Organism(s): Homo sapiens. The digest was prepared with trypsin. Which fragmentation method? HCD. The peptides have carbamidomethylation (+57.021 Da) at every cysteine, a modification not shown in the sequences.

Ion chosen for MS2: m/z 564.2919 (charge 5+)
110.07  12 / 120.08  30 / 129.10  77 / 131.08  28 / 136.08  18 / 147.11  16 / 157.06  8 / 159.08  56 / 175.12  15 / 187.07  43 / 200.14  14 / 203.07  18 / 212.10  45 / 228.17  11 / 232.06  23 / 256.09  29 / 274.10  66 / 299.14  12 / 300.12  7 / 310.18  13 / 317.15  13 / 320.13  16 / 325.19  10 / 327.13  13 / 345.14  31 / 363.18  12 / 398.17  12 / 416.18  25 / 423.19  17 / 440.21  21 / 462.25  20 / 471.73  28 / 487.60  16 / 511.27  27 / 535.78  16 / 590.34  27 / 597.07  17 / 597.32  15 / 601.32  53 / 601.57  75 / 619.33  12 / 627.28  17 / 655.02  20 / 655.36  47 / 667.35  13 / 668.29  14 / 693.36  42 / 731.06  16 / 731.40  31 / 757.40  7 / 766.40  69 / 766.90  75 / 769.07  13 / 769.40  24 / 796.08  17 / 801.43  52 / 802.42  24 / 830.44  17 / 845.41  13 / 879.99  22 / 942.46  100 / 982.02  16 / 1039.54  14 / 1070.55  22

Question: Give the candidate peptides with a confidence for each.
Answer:
1. ASDAAPNLDGFVKPGAHVKPGETFTYK, confident, 99%

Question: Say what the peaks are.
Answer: 147.11 y1, 310.18 y2, 845.41 y7, 942.46 y8, 471.73 y8 2+, 1070.55 y9, 535.78 y9 2+, 766.40 y14 2+, 511.27 y14 3+, 830.44 y15 2+, 879.99 y16 2+, 982.02 y18 2+, 655.02 y18 3+, 1039.54 y19 2+, 693.36 y19 3+, 731.06 y20 3+, 769.07 y21 3+, 801.43 y22 3+, 159.08 b2, 274.10 b3, 345.14 b4, 416.18 b5, 627.28 b7, 129.10 y1-H2O, 757.40 y14-H2O 2+, 256.09 b3-H2O, 327.13 b4-H2O, 398.17 b5-H2O, 131.08 a2, 317.15 a4, 187.07 internal DA, 203.07 internal SD, 212.10 internal PN, 228.17 internal VK, 320.13 internal DGF, 325.19 internal PNL, 363.18 internal PGAH, 440.21 internal PNLD, 462.25 internal PGAHV, 590.34 internal PGAHVK, 110.07 Imm-H, 120.08 Imm-F, 136.08 Imm-Y, 731.40 y20 3+ 13C, 766.90 y14 2+ 13C, 769.40 y21 3+ 13C

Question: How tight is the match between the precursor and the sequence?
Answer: By calculation the m/z is 564.2899, which means an error of +3.5 ppm.